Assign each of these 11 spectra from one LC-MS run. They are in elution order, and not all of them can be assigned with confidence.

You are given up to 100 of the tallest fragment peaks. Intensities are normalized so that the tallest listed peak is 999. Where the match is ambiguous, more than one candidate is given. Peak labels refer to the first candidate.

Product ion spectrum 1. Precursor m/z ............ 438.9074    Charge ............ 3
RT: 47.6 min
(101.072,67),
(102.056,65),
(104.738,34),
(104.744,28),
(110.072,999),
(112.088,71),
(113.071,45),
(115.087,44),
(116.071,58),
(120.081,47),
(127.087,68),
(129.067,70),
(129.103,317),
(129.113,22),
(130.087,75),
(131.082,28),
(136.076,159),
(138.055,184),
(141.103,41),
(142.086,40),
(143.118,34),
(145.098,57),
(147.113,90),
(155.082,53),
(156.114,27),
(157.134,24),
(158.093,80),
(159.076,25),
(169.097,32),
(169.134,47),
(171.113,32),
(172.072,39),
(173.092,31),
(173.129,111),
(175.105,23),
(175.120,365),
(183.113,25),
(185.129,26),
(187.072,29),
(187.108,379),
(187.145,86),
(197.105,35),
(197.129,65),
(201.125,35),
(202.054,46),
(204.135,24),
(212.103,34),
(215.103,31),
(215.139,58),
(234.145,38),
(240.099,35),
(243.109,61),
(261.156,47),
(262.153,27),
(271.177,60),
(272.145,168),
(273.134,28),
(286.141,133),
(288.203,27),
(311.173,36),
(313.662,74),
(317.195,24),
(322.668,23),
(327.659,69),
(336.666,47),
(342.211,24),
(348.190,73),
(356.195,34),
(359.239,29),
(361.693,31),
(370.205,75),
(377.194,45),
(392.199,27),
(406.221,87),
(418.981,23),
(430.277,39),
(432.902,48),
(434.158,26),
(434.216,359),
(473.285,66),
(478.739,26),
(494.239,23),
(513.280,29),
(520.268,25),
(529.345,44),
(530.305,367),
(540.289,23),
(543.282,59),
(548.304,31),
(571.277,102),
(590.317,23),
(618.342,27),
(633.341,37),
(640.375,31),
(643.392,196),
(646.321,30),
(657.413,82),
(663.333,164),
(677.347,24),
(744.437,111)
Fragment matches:
- 175.120: y1
- 288.203: y2
- 359.239: y3
- 473.285: y4
- 530.305: y5
- 643.392: y6
- 744.437: y7
- 377.194: b3
- 434.216: b4
- 571.277: b5
- 286.141: b5^2
- 336.666: b6^2
- 478.739: b9^2
- 158.093: y1-NH3
- 271.177: y2-NH3
- 342.211: y3-NH3
- 513.280: y5-NH3
- 197.105: b2-NH3
- 327.659: b6-H2O^2
- 129.113: a1
- 406.221: a4
- 543.282: a5
- 432.902: precursor-H2O^3
- 143.118: int. LG-CO
- 157.134: int. AL-CO
- 171.113: int. LG
- 172.072: int. GN
- 185.129: int. AL
- 187.145: int. TL-CO
- 197.129: int. TL-H2O
- 215.139: int. TL
- 243.109: int. GNA
- 356.195: int. LGNA
- 110.072: immonium H
- 112.088: immonium R-NH3
- 136.076: immonium Y
Match: RGYGHTLGNALR
Match confidence: 99%
Alternative assignments: none
Chemical formula: C56H91N21O16; Organism: Bordetella bronchiseptica

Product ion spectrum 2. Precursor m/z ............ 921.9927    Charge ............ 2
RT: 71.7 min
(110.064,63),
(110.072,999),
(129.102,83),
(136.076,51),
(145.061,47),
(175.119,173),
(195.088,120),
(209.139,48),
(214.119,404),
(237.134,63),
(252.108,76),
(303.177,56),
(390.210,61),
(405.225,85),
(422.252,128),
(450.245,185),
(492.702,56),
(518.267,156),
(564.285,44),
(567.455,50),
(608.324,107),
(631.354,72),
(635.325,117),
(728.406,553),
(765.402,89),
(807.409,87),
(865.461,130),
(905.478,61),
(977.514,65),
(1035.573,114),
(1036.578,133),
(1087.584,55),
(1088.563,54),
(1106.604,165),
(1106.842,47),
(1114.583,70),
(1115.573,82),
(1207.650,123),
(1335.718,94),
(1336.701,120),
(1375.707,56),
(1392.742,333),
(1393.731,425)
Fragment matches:
- 175.119: y1
- 303.177: y3
- 390.210: y4
- 518.267: y6
- 631.354: y7
- 728.406: y8
- 865.461: y9
- 1035.573: y11
- 1106.604: y12
- 1207.650: y13
- 1335.718: y15
- 1392.742: y16
- 765.402: y17^2
- 214.119: b2
- 450.245: b4
- 564.285: b6
- 635.325: b7
- 807.409: b9
- 977.514: b11
- 1114.583: b12
- 1375.707: y16-NH3
- 422.252: a4
- 145.061: int. SG
- 195.088: int. HG
- 209.139: int. VH-CO
- 237.134: int. VH
- 252.108: int. HGG
- 405.225: int. LGHP
- 110.072: immonium H
- 1036.578: y11 13C
Match: VNVHGGATALGHPIGASGAR via the M+1 peak
Match confidence: 99%
Alternative assignments: none
Chemical formula: C78H128N28O24; Organism: Bordetella bronchiseptica

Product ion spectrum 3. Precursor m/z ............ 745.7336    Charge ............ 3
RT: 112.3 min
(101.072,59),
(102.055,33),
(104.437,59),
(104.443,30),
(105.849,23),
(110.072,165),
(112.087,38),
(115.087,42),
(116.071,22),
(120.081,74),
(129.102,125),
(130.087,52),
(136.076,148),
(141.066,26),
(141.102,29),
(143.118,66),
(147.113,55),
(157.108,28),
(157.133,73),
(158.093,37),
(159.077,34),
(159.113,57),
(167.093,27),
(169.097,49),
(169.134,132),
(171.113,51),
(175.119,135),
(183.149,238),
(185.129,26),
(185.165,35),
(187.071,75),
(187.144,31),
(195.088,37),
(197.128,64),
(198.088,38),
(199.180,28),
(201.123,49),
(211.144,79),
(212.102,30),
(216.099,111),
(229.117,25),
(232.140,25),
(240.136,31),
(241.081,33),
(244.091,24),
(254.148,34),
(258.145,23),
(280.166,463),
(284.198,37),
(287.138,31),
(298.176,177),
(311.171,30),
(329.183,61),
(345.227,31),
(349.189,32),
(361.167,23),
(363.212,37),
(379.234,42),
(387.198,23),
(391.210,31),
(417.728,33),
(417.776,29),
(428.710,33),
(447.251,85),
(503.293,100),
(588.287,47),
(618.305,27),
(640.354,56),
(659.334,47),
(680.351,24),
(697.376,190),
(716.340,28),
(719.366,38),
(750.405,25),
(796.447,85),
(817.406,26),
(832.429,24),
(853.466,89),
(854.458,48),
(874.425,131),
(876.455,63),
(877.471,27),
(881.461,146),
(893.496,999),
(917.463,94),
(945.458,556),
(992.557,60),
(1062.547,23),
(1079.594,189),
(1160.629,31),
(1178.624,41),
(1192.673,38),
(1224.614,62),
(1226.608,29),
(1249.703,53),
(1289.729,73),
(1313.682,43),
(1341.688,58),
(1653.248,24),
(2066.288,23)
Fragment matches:
- 175.119: y1
- 232.140: y2
- 345.227: y3
- 503.293: y5
- 640.354: y6
- 697.376: y7
- 349.189: y7^2
- 796.447: y8
- 893.496: y9
- 447.251: y9^2
- 992.557: y10
- 1079.594: y11
- 1192.673: y12
- 1289.729: y13
- 361.167: b3
- 588.287: b5
- 659.334: b6
- 716.340: b7
- 817.406: b8
- 874.425: b9
- 945.458: b10
- 1341.688: b14
- 157.108: y1-H2O
- 158.093: y1-NH3
- 680.351: y7-NH3
- 876.455: y9-NH3
- 428.710: b9-H2O^2
- 881.461: b10-CH4SO
- 1178.624: b13-CH4SO
- 1224.614: b13-H2O
- 917.463: a10
- 141.066: int. GT-H2O
- 141.102: int. AP-CO
- 143.118: int. VA-CO
- 159.077: int. GT
- 167.093: int. GH-CO
- 169.097: int. AP
- 169.134: int. VP-CO
- 171.113: int. VA
- 183.149: int. PI-CO
- 195.088: int. GH
- 197.128: int. VP
- 198.088: int. GTG-H2O
- 201.123: int. IS
- 211.144: int. PI
- 216.099: int. GTG
- 254.148: int. PVG
- 280.166: int. PIS-H2O
- 298.176: int. PIS
- 329.183: int. VAGT
- 391.210: int. PVGH
- 101.072: immonium Q
- 110.072: immonium H
- 112.087: immonium R-NH3
Match: RGM[Oxidation]QVAGTGAPISVPVGHGTLGR via the M+1 peak
Match confidence: 99%
Alternative assignments: none
Chemical formula: C94H160N32O29S; Organism: Bordetella bronchiseptica

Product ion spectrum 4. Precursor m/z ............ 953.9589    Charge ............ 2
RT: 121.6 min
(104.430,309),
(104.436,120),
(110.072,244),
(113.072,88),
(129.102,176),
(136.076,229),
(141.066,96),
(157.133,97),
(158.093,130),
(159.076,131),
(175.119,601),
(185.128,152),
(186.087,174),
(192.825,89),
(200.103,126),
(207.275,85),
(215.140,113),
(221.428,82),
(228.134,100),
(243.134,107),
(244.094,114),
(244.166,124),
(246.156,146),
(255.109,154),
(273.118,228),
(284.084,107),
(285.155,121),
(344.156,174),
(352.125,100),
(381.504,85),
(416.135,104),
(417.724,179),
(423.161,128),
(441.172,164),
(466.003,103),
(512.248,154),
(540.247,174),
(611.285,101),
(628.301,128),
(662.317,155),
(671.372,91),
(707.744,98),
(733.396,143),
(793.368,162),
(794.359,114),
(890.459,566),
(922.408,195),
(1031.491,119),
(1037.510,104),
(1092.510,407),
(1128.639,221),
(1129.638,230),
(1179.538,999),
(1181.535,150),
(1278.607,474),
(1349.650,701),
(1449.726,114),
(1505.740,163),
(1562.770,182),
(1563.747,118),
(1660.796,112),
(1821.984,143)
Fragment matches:
- 175.119: y1
- 246.156: y2
- 662.317: y6
- 793.368: y7
- 922.408: y8
- 1092.510: y10
- 1179.538: y11
- 1278.607: y12
- 1349.650: y13
- 1505.740: y15
- 1562.770: y16
- 159.076: b2
- 273.118: b3
- 344.156: b4
- 628.301: b8
- 158.093: y1-NH3
- 141.066: b2-H2O
- 255.109: b3-H2O
- 441.172: b6-NH3
- 540.247: b7-NH3
- 611.285: b8-NH3
- 186.087: int. NA
- 215.140: int. LE-CO
- 228.134: int. GVA
- 243.134: int. LE
- 285.155: int. AGGV
Match: ASNAGGVAVSGLEMSQNSAR via the M+1 peak
Match confidence: 99%
Alternative assignments: none
Chemical formula: C75H128N26O30S; Organism: Bordetella bronchiseptica

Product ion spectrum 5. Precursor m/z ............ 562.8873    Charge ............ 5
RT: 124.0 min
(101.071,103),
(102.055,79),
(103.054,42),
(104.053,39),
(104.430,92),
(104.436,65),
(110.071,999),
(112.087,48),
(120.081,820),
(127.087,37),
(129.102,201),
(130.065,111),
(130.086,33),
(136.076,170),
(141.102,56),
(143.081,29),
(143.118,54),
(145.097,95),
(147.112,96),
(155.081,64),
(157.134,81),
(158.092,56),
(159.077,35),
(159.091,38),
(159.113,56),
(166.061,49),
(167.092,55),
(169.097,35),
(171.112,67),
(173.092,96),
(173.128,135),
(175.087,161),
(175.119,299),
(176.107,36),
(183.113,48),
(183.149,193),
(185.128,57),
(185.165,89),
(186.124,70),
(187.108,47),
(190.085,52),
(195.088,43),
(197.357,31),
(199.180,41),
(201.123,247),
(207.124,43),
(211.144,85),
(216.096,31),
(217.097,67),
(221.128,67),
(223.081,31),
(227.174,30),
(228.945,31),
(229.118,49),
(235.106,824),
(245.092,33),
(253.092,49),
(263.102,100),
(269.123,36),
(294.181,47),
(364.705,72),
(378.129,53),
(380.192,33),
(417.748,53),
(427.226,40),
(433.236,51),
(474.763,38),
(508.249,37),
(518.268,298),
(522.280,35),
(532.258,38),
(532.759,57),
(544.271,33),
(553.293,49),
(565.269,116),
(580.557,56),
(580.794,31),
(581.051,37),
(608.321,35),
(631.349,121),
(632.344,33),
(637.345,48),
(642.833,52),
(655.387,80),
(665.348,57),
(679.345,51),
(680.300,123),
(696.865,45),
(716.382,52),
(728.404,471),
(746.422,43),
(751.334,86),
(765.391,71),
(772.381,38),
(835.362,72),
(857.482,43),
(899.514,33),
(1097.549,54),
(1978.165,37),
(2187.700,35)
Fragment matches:
- 175.119: y1
- 518.268: y6
- 631.349: y7
- 728.404: y8
- 364.705: y8^2
- 433.236: y9^2
- 696.865: y16^2
- 765.391: y17^2
- 263.102: b2
- 378.129: b3
- 158.092: y1-NH3
- 245.092: b2-H2O
- 235.106: a2
- 143.118: int. LG-CO
- 145.097: int. AT-CO
- 155.081: int. AT-H2O
- 157.134: int. AL-CO
- 159.077: int. AS
- 167.092: int. HG-CO
- 171.112: int. LG
- 173.092: int. AT
- 183.149: int. LP-CO
- 185.128: int. AL
- 195.088: int. HG
- 201.123: int. DL-CO
- 211.144: int. LP
- 216.096: int. GAS
- 229.118: int. DL
- 253.092: int. HD
- 110.071: immonium H
- 112.087: immonium R-NH3
- 120.081: immonium F
Match: DFDLPHDKVNVHGGATALGHPIGASGAR via the M+1 peak
Match confidence: 75%
Alternative assignments: DFDLPHDKVN[Deamidated]VHGGATALGHPIGASGAR (prob. 15%)
A deamidated peptide is hard to tell from a heavier isotope of the unmodified one.
Organism: Bordetella bronchiseptica

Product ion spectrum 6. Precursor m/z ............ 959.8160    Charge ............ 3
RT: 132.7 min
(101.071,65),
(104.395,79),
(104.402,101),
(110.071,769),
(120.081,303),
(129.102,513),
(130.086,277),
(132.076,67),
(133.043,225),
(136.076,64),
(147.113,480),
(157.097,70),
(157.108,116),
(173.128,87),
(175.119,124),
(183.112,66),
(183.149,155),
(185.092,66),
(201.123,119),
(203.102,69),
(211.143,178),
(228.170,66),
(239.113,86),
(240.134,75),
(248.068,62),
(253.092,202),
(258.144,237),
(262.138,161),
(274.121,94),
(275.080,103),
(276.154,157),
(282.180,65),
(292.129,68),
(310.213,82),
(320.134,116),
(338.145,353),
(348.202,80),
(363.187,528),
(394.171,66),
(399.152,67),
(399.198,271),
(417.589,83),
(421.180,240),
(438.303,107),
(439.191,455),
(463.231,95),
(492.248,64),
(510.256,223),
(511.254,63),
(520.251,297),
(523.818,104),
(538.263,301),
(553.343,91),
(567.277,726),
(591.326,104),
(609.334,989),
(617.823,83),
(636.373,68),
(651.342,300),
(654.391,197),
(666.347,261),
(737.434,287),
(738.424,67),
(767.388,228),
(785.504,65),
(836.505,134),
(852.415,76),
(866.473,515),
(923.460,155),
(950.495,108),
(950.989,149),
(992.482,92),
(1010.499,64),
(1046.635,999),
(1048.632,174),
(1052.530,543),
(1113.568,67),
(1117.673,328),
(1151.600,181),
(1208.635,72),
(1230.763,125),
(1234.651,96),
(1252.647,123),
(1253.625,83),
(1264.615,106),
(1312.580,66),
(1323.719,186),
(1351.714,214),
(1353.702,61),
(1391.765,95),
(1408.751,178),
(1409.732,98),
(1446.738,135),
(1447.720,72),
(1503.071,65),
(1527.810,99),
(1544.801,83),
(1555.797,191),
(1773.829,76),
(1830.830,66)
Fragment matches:
- 147.113: y1
- 262.138: y2
- 399.198: y3
- 609.334: y5
- 737.434: y6
- 836.505: y7
- 1046.635: y9
- 523.818: y9^2
- 1117.673: y10
- 1230.763: y11
- 1113.568: y20^2
- 338.145: b3
- 439.191: b4
- 538.263: b5
- 651.342: b6
- 852.415: b8
- 923.460: b9
- 1010.499: b10
- 1830.830: b17
- 129.102: y1-H2O
- 130.086: y1-NH3
- 591.326: y5-H2O
- 320.134: b3-H2O
- 421.180: b4-H2O
- 520.251: b5-H2O
- 992.482: b10-H2O
- 173.128: int. TV-CO
- 183.112: int. TV-H2O
- 183.149: int. PL-CO
- 185.092: int. TT-H2O
- 201.123: int. TV
- 203.102: int. TT
- 211.143: int. PL
- 228.170: int. VK
- 239.113: int. HT
- 248.068: int. SC[Carbamidomethyl]
- 253.092: int. HD
- 274.121: int. C[Carbamidomethyl]L
- 275.080: int. NC[Carbamidomethyl]
- 282.180: int. LAP
- 310.213: int. PLV
- 348.202: int. PLH
- 463.231: int. PLHD
- 110.071: immonium H
- 133.043: immonium C(cam)
Match: AEHTVISNASC[Carbamidomethyl]TTNC[Carbamidomethyl]LAPLVKPLHDK via the M+1 peak
Match confidence: 95%
Alternative assignments: none
Chemical formula: C122H202N36O40S2; Organism: Bordetella bronchiseptica

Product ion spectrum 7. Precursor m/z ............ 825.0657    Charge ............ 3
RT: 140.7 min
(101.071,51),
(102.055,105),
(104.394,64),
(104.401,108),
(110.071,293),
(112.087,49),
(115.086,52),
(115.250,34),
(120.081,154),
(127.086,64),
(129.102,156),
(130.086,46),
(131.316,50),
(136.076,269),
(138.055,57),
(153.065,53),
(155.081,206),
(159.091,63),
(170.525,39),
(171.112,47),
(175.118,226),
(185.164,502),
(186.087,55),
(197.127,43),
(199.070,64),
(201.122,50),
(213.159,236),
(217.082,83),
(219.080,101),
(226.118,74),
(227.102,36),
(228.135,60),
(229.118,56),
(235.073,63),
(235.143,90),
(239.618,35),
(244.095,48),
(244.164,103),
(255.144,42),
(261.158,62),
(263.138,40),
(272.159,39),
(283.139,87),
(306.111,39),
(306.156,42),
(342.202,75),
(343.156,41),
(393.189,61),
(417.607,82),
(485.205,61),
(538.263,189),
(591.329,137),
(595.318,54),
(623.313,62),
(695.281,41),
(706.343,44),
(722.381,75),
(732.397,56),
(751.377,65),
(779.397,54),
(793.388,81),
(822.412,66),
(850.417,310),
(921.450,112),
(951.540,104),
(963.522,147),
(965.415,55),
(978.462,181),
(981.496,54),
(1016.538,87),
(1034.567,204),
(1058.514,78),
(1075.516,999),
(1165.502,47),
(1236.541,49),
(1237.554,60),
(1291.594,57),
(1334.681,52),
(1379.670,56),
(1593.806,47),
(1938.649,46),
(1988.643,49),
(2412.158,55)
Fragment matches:
- 175.118: y1
- 306.156: y2
- 393.189: y3
- 591.329: y5
- 706.343: y6
- 793.388: y7
- 850.417: y8
- 921.450: y9
- 978.462: y10
- 1075.516: y11
- 538.263: y11^2
- 1291.594: y13
- 213.159: b2
- 623.313: b6
- 722.381: b7
- 779.397: b8
- 963.522: b10
- 1034.567: b11
- 1016.538: b11-H2O
- 1379.670: b14-H2O
- 185.164: a2
- 595.318: a6
- 127.086: int. PG-CO
- 155.081: int. PG
- 186.087: int. GAG
- 199.070: int. SE-H2O
- 217.082: int. SE
- 219.080: int. AM[Oxidation]
- 226.118: int. PGA
- 227.102: int. EP
- 228.135: int. VGA
- 235.073: int. M[Oxidation]S
- 283.139: int. PGAG
- 306.111: int. AM[Oxidation]S
- 102.055: immonium E
- 110.071: immonium H
- 112.087: immonium R-NH3
Match: LVSGEHVGALAM[Oxidation]SEPGAGSDVVSMR via the M+1 peak
Match confidence: 99%
Alternative assignments: none
Chemical formula: C102H170N30O37S2; Organism: Bordetella bronchiseptica

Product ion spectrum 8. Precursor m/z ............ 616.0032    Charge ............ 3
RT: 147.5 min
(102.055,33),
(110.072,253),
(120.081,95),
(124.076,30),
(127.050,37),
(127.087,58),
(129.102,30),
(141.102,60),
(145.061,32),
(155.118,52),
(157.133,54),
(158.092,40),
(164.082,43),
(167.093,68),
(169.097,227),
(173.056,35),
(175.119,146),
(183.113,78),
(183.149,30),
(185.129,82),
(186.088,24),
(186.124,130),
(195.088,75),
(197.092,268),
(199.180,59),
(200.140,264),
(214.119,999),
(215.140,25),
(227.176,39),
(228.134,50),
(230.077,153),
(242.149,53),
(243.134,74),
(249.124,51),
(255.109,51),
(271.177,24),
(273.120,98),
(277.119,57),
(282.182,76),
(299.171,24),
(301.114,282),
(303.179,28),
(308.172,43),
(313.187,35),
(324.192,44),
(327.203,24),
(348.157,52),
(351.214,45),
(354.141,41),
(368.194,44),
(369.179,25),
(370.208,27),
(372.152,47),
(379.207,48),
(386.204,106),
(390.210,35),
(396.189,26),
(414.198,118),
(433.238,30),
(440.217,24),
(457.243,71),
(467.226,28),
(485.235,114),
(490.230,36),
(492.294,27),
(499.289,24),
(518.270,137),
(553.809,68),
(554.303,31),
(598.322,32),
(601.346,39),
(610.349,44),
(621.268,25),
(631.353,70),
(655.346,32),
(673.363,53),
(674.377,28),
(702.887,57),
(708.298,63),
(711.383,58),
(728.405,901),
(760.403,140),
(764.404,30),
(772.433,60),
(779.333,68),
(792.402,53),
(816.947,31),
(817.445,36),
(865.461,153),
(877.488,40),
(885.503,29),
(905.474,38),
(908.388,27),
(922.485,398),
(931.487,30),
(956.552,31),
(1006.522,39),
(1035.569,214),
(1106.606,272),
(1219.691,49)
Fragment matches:
- 175.119: y1
- 303.179: y3
- 390.210: y4
- 518.270: y6
- 631.353: y7
- 728.405: y8
- 865.461: y9
- 433.238: y9^2
- 922.485: y10
- 1035.569: y11
- 1106.606: y12
- 553.809: y12^2
- 1219.691: y13
- 610.349: y13^2
- 674.377: y15^2
- 702.887: y16^2
- 760.403: y17^2
- 816.947: y18^2
- 214.119: b2
- 327.203: b3
- 158.092: y1-NH3
- 711.383: y8-NH3
- 601.346: y13-H2O^2
- 197.092: b2-NH3
- 186.124: a2
- 127.050: int. SG-H2O
- 145.061: int. SG
- 157.133: int. AI-CO
- 167.093: int. GH-CO
- 173.056: int. N[Deamidated]G
- 185.129: int. AI
- 186.088: int. GGA
- 195.088: int. GH
- 200.140: int. NI-CO
- 228.134: int. NI
- 230.077: int. N[Deamidated]GG
- 242.149: int. GAI
- 273.120: int. GASG
- 299.171: int. GGAI
- 301.114: int. N[Deamidated]GGA
- 308.172: int. LGH
- 313.187: int. GAIA
- 379.207: int. ALGH
- 110.072: immonium H
- 817.445: y18^2 13C
Match: VNIN[Deamidated]GGAIALGHPLGASGAR
Match confidence: 90%
Alternative assignments: none
Chemical formula: C79H132N26O25; Organism: Bordetella bronchiseptica

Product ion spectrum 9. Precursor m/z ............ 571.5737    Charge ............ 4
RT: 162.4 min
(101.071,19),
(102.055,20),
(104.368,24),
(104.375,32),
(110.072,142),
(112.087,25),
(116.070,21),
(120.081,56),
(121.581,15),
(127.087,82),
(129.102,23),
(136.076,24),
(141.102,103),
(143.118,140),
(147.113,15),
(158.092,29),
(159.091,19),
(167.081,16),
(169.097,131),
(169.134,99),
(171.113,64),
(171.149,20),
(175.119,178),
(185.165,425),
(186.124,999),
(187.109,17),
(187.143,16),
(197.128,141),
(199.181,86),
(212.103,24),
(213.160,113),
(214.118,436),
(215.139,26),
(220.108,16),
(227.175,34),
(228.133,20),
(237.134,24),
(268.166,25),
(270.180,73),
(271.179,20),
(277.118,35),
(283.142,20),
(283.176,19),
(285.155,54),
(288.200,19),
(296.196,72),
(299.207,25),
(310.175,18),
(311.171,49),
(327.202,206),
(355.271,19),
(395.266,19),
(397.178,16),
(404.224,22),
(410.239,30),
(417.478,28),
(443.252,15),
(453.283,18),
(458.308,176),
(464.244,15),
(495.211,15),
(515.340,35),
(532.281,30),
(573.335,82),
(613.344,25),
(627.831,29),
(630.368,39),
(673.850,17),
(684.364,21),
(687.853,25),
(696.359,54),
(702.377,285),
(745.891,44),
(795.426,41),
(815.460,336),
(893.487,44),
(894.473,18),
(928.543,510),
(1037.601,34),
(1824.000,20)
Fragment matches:
- 175.119: y1
- 515.340: y4
- 630.368: y5
- 627.831: y12^2
- 696.359: y13^2
- 745.891: y14^2
- 795.426: y15^2
- 893.487: y17^2
- 213.160: b2
- 270.180: b3
- 158.092: y1-NH3
- 613.344: y5-NH3
- 687.853: y13-NH3^2
- 185.165: a2
- 212.103: int. GGP
- 283.142: int. GPQ
- 285.155: int. GLN
- 296.196: int. PVV
- 311.171: int. NPV
- 395.266: int. PVVV
- 410.239: int. NPVV
- 101.071: immonium Q
- 110.072: immonium H
- 112.087: immonium R-NH3
Match: LVGLNPVVVHGGGPQIDDALRR via the M+1 peak
Match confidence: 85%
Alternative assignments: none
Chemical formula: C100H168N32O29; Organism: Bordetella bronchiseptica

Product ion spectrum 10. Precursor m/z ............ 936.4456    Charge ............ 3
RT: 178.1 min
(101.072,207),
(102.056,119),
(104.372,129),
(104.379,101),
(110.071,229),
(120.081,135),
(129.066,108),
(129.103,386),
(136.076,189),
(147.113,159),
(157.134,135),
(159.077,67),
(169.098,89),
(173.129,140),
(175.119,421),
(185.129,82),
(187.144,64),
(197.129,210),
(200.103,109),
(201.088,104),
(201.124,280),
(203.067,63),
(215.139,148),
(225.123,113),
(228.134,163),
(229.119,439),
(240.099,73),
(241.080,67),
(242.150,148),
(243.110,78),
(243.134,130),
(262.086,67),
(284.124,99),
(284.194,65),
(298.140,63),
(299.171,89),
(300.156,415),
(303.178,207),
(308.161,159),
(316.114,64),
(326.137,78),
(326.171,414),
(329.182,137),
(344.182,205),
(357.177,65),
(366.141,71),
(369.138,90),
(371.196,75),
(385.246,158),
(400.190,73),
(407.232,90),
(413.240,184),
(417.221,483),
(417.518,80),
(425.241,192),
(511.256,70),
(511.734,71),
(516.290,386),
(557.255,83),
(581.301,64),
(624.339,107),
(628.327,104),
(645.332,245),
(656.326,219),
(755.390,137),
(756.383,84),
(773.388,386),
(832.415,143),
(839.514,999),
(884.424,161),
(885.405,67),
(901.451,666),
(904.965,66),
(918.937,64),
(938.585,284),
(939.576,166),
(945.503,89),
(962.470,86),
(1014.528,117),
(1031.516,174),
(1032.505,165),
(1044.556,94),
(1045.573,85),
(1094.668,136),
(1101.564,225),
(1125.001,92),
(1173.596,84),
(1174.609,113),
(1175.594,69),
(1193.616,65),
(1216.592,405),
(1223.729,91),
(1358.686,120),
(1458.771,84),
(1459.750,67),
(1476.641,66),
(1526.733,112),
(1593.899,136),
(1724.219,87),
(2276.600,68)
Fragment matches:
- 175.119: y1
- 303.178: y2
- 417.221: y3
- 516.290: y4
- 645.332: y5
- 773.388: y6
- 901.451: y7
- 1014.528: y8
- 1101.564: y9
- 1216.592: y10
- 243.134: b2
- 344.182: b3
- 1476.641: b15
- 400.190: y3-NH3
- 884.424: y7-NH3
- 225.123: b2-H2O
- 326.171: b3-H2O
- 425.241: b4-H2O
- 624.339: b6-H2O
- 102.056: a1
- 215.139: a2
- 299.171: int. VQA
- 329.182: int. TVQ
- 357.177: int. QEV
- 101.072: immonium Q
Match: ELTVQASN[Deamidated]GTNSASDIDSIQQEVNQR via the M+2 peak
Match confidence: 75%
Alternative assignments: ELTVQASNGTN[Deamidated]SASDIDSIQQEVNQR via the M+2 peak (prob. 15%)
Organism: Bordetella bronchiseptica

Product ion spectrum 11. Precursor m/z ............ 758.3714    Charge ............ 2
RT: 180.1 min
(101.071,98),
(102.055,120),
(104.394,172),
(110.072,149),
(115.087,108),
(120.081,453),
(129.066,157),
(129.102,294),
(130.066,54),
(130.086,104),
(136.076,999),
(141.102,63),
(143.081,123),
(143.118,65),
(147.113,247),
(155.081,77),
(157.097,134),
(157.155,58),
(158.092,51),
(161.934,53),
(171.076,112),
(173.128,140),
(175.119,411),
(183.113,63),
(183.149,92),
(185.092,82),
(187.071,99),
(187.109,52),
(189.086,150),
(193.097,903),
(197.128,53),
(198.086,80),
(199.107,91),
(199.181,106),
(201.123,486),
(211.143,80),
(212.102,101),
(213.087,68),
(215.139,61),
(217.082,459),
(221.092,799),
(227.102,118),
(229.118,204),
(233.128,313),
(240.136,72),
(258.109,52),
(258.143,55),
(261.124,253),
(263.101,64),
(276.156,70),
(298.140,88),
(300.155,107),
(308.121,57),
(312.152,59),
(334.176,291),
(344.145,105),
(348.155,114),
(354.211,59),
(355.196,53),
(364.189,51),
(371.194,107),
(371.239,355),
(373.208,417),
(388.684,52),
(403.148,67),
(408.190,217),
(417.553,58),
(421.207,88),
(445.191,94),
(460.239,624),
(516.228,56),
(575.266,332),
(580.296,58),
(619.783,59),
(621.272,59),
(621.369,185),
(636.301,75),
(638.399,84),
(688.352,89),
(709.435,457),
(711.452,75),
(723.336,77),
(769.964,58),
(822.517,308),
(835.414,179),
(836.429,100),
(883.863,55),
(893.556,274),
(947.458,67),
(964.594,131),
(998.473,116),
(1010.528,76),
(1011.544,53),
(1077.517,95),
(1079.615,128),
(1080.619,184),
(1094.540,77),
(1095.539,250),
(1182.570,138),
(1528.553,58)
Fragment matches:
- 147.113: y1
- 276.156: y2
- 373.208: y3
- 460.239: y4
- 575.266: y5
- 688.352: y6
- 835.414: y7
- 998.473: y8
- 1095.539: y9
- 1182.570: y10
- 221.092: b2
- 334.176: b3
- 421.207: b4
- 129.102: y1-H2O
- 130.086: y1-NH3
- 258.143: y2-H2O
- 355.196: y3-H2O
- 1077.517: y9-H2O
- 193.097: a2
- 348.155: int. SPY
- 364.189: int. YLS
- 408.190: int. PYF
- 636.301: int. PYFIN[Deamidated]
- 723.336: int. PYFIN[Deamidated]S
- 102.055: immonium E
- 120.081: immonium F
- 136.076: immonium Y
Match: GYLSPYFIN[Deamidated]SPEK
Match confidence: 99%
Alternative assignments: none
Chemical formula: C72H102N14O22; Organism: Bordetella bronchiseptica

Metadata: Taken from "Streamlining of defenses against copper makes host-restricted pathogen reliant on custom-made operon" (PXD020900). The material is from Bordetella bronchiseptica. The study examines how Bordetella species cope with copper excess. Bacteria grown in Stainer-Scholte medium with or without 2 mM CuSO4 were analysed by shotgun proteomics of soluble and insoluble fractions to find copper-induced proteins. Recorded for this sample: material: cells; medium: Stainer-Scholte medium. Peptides were produced with trypsin as the protease. Mass spectrometer used: Q Exactive.